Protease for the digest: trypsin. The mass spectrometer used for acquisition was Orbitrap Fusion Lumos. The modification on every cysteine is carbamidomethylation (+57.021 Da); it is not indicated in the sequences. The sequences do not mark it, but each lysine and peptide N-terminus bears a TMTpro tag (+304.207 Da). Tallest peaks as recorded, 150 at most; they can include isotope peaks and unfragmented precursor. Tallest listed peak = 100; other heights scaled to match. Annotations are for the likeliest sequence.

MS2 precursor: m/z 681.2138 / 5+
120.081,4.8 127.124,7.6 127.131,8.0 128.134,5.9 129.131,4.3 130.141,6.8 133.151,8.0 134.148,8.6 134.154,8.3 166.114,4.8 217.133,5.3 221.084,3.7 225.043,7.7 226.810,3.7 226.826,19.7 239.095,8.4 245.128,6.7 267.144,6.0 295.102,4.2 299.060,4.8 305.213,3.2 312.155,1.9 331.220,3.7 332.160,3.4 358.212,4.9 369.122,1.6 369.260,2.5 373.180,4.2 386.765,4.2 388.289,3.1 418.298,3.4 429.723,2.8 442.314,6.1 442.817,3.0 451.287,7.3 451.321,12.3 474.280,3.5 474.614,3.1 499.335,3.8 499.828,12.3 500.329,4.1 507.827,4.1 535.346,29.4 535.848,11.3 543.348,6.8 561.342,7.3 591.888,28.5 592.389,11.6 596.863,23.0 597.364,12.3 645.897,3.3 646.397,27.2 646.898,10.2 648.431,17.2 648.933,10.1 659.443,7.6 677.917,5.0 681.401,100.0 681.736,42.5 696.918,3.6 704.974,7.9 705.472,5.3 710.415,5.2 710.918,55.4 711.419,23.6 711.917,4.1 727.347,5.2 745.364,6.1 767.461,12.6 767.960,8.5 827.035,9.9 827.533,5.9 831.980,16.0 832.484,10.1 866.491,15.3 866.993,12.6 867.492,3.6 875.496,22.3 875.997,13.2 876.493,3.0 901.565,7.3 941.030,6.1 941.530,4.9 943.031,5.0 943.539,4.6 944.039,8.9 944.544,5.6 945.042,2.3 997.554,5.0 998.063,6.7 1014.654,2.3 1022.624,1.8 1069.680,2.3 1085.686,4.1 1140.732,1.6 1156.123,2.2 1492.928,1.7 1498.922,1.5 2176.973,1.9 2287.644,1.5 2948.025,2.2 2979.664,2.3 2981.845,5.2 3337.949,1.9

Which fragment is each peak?
120.081 -> immonium F | 127.124 -> reporter | 127.131 -> reporter | 128.134 -> reporter | 129.131 -> reporter | 130.141 -> reporter | 133.151 -> reporter | 134.148 -> reporter | 134.154 -> reporter | 217.133 -> internal PF-CO | 245.128 -> internal PF | 305.213 -> tag ion | 332.160 -> internal SPF | 358.212 -> internal PFI | 369.260 -> b1++ | 442.314 -> y2++ | 442.817 -> y2++ iso1 | 451.321 -> y1+ | 499.828 -> y3++ | 500.329 -> y3++ iso1 | 535.346 -> y4++ | 535.848 -> y4++ iso1 | 561.342 -> b5++ | 591.888 -> y5++ | 592.389 -> y5++ iso1 | 596.863 -> b6++ | 597.364 -> b6++ iso1 | 646.397 -> b7++ | 646.898 -> b7++ iso1 | 648.431 -> y6++ | 648.933 -> y6++ iso1 | 704.974 -> y7++ | 705.472 -> y7++ iso1 | 710.918 -> b8++ | 711.419 -> b8++ iso1 | 711.917 -> b8++ iso2 | 767.461 -> b9++ | 767.960 -> b9++ iso1 | 827.035 -> y9++ | 827.533 -> y9++ iso1 | 831.980 -> b10++ | 832.484 -> b10++ iso1 | 866.491 -> b11-H2O++ | 866.993 -> b11-H2O++ iso1 | 867.492 -> b11-H2O++ iso2 | 875.496 -> b11++ | 875.997 -> b11++ iso1 | 876.493 -> b11++ iso2 | 997.554 -> b13++ | 998.063 -> b13++ iso1 | 1069.680 -> y4+

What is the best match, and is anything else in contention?
KPETGAVELESPFILLADKK (99%)

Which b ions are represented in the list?
b1, b5, b6, b7, b8, b9, b10, b11 and b13.

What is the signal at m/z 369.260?
The annotation at m/z 369.260 is b1++, which stands for the first residue (K), charge 2+.